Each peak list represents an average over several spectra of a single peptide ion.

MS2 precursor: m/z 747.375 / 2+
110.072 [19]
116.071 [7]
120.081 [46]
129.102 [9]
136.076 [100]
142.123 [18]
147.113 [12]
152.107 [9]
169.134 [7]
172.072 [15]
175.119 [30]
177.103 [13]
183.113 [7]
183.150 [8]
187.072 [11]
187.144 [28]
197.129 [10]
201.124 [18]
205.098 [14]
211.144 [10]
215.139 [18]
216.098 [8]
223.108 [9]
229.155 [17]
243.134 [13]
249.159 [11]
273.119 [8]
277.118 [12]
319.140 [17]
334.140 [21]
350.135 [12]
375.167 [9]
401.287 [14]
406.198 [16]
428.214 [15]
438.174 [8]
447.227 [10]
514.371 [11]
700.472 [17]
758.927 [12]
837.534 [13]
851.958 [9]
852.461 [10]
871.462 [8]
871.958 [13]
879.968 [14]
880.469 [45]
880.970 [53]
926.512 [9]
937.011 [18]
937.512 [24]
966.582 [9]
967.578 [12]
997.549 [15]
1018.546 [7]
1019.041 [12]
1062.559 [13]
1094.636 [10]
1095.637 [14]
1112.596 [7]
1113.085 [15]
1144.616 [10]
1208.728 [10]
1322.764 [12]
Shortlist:
1. DAYFAAFREYLK (90%)
Modified residues: none
Theoretical neutral mass: 1492.7351 Da
Bond coverage: 5 of 11
Marked peaks:
imm Y	136.076
imm F	120.081
int. EYL	406.198
y8+	997.549
b3+	350.135
y1+	147.113
b2+	187.072
y9+	1144.616
y1-H2O+	129.102
y7+	926.512

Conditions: Biological source: Escherichia coli. MS2 fragmentation method: HCD.